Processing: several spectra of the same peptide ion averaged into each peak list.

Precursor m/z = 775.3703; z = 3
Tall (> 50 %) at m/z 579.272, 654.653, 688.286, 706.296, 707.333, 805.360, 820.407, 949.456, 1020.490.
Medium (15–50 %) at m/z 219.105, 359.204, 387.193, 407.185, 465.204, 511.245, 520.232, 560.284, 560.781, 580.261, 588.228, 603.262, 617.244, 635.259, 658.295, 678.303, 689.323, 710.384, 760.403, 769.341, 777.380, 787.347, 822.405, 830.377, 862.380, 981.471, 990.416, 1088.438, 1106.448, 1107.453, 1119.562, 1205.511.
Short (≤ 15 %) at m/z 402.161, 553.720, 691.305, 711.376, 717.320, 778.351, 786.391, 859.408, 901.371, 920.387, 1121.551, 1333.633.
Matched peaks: y3 at 407.185 | y5 at 579.272 | y6 at 707.333 | y7 at 820.407 | y8 at 949.456 | y9 at 1020.490 | y10 at 1119.562 | y10++ at 560.284 | y12 at 1333.633 | b2 at 219.105 | b5 at 520.232 | b6 at 635.259 | b7 at 706.296 | b8 at 805.360 | b9 at 862.380 | b11 at 1106.448 | b12 at 1205.511 | y6-H2O at 689.323 | b4-H2O at 387.193 | b6-H2O at 617.244 | b7-H2O at 688.286 | b8-H2O at 787.347 | b11-H2O at 1088.438 | a7 at 678.303 | p-H2O+++ at 769.341 | y10++ isotope at 560.781 | b11 isotope at 1107.453
Putative peptide: AFSVDDAVGEDVVAELQTAMEK
Posterior probability: 99%
Calculated mass: 2323.0890 Da

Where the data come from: Taxon: Zea mays. Fragmentation technique: CID.